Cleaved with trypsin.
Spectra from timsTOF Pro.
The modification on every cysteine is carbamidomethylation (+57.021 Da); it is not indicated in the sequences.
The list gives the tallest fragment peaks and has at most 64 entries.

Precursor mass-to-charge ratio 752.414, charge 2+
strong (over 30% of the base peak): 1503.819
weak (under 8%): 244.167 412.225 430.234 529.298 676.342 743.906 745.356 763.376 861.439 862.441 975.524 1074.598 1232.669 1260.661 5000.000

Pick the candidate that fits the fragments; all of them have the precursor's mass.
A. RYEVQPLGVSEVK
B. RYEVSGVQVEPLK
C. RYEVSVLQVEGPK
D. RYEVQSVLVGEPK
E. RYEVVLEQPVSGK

Answer: D (RYEVQSVLVGEPK). b and y ions matched: 1 for A, 0 for B, 6 for C, 9 for D and 0 for E.

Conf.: almost certain
Ions assigned: {"244.17": "y2", "430.23": "y4", "529.30": "y5", "676.34": "b5", "763.38": "b6", "862.44": "b7", "975.52": "b8", "1074.60": "b9", "1260.66": "b11", "412.23": "y4-18", "745.36": "b6-18", "1232.67": "a11", "743.91": "prec-17^2", "1503.82": "prec"}